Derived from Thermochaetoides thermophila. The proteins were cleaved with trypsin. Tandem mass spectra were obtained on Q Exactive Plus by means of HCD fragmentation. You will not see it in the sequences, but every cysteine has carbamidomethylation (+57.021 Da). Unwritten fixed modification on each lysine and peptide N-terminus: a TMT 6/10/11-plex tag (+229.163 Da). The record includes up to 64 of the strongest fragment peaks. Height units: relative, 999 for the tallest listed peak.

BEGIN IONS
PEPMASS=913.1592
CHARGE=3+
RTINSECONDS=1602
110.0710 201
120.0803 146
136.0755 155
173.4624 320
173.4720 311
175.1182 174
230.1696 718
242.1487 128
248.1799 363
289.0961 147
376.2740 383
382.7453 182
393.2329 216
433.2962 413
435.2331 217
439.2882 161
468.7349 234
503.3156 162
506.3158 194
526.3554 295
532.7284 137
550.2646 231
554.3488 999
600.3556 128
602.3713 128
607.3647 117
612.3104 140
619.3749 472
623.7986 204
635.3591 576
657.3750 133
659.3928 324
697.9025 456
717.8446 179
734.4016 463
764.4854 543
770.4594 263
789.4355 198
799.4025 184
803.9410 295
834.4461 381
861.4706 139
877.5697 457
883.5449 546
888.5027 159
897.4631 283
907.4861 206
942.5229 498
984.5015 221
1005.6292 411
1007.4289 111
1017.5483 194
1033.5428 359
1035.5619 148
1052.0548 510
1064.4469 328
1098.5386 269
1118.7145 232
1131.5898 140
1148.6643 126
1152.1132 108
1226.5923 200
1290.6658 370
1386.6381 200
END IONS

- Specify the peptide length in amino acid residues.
  A total of 19 residues.

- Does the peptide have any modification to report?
  None.

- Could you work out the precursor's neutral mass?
  Subtract 1.00728 from the m/z and multiply the result by 3: 2736.456 Da.

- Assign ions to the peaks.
  230.17 tag ion
635.36 b3
1052.05 y16++
697.90 y9++
803.94 y11++
435.23 y3
393.23 b1
907.49 parent-NH3+++
789.44 b5
1017.55 b7
506.32 b2
175.12 y1
888.50 b6
136.08 immonium Y
1035.56 y6
120.08 immonium F
1131.59 b8
1148.66 y7
607.36 a3
1152.11 b16++

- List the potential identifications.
  1. YLEPGVENPDFVLNKEPYR - 99%

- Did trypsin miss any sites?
  missed=1; after K15.

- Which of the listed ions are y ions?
  y1, y3, y6, y7, y9, y11 and y16.

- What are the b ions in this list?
  b1, b2, b3, b5, b6, b7, b8 and b16.

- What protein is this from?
  3-isopropylmalate dehydratase (CTHT_0030240, G0S3Q4, Chaetomium thermophilum), residues 592 to 610.